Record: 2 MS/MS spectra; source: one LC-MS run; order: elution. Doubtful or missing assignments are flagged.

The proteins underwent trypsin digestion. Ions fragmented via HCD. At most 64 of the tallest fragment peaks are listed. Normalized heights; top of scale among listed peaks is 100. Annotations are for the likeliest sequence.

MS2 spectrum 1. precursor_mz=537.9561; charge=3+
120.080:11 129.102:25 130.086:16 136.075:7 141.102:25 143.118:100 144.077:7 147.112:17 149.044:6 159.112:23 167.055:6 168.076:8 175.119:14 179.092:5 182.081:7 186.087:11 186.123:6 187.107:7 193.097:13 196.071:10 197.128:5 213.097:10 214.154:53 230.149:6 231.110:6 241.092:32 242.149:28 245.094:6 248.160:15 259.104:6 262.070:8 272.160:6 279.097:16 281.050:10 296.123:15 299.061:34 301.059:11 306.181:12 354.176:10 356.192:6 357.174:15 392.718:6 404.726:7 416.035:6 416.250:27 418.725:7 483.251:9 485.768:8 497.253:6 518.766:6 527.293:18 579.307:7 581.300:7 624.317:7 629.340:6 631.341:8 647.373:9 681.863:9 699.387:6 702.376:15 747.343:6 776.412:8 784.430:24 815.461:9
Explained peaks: y1 = 147.112; y2 = 248.160; y7 = 647.373; y8 = 776.412; b1 = 186.123; b6 = 699.387; b7 2+ = 418.725; b8 2+ = 483.251; b9 2+ = 518.766; y1-H2O = 129.102; y1-NH3 = 130.086; y2-H2O = 230.149; b12-H2O 2+ = 624.317
Possible identities:
* [Carbamidomethyl]-KPM[Oxidation]VLGHEAAGTVTK, 25%

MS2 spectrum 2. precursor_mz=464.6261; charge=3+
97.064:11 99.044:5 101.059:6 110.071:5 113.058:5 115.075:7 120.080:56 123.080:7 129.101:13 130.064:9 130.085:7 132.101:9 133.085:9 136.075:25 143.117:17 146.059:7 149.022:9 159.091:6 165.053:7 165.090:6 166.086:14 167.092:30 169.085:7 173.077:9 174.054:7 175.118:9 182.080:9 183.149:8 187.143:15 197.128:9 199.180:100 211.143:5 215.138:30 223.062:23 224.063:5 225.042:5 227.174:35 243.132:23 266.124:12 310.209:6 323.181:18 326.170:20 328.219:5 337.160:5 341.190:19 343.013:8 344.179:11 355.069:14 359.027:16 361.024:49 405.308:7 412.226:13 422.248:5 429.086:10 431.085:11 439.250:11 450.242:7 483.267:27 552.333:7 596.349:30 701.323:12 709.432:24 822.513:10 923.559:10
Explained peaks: y2 = 341.190; y3 = 412.226; y4 = 483.267; y5 = 596.349; y6 = 709.432; y7 = 822.513; y8 = 923.559; b2 = 227.174; y1-H2O = 129.101; y1-NH3 = 130.085; y2-H2O = 323.181; b5-H2O = 552.333; a2 = 199.180; internal TLL-H2O = 310.209; internal LET-H2O = 326.170; internal TLL = 328.219; internal AAH[Carbamidomethyl] = 337.160; internal LET = 344.179; internal LAAH[Carbamidomethyl] = 450.242; immonium H = 110.071
Possible identities:
* ILLETLLLAAH[Carbamidomethyl]K, 75%